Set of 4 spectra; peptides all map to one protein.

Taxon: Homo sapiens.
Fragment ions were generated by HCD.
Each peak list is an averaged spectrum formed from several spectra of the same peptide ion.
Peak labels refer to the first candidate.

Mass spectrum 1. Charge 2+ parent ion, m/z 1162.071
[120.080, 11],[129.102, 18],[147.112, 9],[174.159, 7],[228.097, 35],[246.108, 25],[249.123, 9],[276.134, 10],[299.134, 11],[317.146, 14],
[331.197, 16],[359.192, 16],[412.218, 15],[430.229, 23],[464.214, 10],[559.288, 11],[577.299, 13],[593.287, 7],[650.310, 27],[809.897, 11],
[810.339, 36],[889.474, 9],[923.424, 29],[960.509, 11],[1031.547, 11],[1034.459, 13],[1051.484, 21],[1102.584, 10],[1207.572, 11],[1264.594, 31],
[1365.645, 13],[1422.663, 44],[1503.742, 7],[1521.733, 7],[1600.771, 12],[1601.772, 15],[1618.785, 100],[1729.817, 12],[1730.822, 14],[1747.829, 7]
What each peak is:
147.112	y1
593.287	y7
650.310	y8
810.339	y9
923.424	y10
1051.484	y11
1207.572	y13
1264.594	y14
1365.645	y15
1422.663	y16
1521.733	y17
1618.785	y18
809.897	y18++
246.108	b3
359.192	b4
430.229	b5
577.299	b6
129.102	y1-H2O
1034.459	y11-NH3
1600.771	y18-H2O
1729.817	y19-NH3
228.097	b3-H2O
412.218	b5-H2O
559.288	b6-H2O
331.197	a4
276.134	int. FQ
120.080	F immonium
1601.772	y18-H2O 13C
1730.822	y19-NH3 13C
Peptide call: SSAIAFQPVGTGGVQLC[Carbamidomethyl]GGGSTGSK
Assignment confidence: 0.99

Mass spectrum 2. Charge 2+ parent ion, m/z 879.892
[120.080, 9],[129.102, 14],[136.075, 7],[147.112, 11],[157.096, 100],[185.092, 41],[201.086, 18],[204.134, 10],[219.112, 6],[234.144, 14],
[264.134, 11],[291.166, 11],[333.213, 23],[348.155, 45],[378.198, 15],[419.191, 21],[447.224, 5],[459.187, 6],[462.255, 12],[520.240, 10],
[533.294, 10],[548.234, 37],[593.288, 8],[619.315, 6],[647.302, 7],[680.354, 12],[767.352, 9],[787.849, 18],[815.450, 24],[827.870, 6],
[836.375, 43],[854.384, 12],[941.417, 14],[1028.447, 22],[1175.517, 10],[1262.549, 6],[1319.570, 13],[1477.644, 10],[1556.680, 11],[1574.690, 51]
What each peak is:
147.112	y1
204.134	y2
291.166	y3
378.198	y4
593.288	y6
767.352	y8
854.384	y9
941.417	y10
1028.447	y11
1175.517	y12
1262.549	y13
1319.570	y14
1477.644	y16
1574.690	y17
787.849	y17++
836.375	y18++
185.092	b2
129.102	y1-H2O
1556.680	y17-H2O
827.870	y18-NH3++
264.134	b3-H2O
157.096	a2
120.080	F immonium
Peptide call: SPPGTGSFSSSSSSQSSGK
Assignment confidence: 0.99

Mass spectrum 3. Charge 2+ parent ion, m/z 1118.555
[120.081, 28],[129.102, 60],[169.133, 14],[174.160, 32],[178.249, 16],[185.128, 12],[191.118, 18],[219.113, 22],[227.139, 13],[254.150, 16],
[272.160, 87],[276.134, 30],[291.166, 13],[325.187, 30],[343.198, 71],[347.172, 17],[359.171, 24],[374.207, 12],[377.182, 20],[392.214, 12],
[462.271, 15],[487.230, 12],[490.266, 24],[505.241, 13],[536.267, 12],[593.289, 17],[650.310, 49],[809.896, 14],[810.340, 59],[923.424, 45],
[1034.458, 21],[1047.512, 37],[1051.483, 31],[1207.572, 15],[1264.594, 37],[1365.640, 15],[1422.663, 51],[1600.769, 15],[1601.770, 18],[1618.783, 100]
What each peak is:
291.166	y3
392.214	y4
536.267	y6
593.289	y7
650.310	y8
810.340	y9
923.424	y10
1051.483	y11
1207.572	y13
1264.594	y14
1365.640	y15
1422.663	y16
1618.783	y18
809.896	y18++
272.160	b3
343.198	b4
490.266	b5
129.102	y1-H2O
374.207	y4-H2O
1034.458	y11-NH3
1600.769	y18-H2O
1601.770	y18-NH3
254.150	b3-H2O
325.187	b4-H2O
462.271	a5
185.128	int. AI
191.118	int. AF-CO
219.113	int. AF
276.134	int. FQ
347.172	int. AFQ
120.081	F immonium
Peptide call: SAIAFQPVGTGGVQLC[Carbamidomethyl]GGGSTGSK
Assignment confidence: 0.99

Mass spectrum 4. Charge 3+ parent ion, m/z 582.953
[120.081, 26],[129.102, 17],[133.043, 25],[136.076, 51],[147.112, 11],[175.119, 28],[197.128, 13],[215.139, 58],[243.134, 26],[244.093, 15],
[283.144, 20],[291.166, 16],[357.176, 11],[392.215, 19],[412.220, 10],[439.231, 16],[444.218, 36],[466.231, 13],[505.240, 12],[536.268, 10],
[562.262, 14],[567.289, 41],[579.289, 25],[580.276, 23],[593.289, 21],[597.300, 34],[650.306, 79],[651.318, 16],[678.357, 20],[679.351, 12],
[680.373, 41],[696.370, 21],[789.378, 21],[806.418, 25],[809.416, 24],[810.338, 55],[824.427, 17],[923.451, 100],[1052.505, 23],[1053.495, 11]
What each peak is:
147.112	y1
291.166	y3
392.215	y4
536.268	y6
593.289	y7
650.306	y8
810.338	y9
597.300	b7
696.370	b8
824.427	b9
129.102	y1-H2O
466.231	b5-NH3
579.289	b7-H2O
580.276	b7-NH3
678.357	b8-H2O
806.418	b9-H2O
197.128	int. PV
412.220	int. PVGTG
133.043	C(cam) immonium
651.318	y8 13C
679.351	b8-H2O 13C
Peptide call: QPVGTGGVQLC[Carbamidomethyl]GGGSTGSK
Assignment confidence: 0.99

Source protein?
Corneodesmosin (CDSN, Q15517).

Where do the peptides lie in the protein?
SSAIAFQPVGTGGVQLCGGGSTGSK (364-388), SAIAFQPVGTGGVQLCGGGSTGSK (365-388), QPVGTGGVQLCGGGSTGSK (370-388), SPPGTGSFSSSSSSQSSGK (424-442).

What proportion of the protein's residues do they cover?
44 of 529 residues (8%).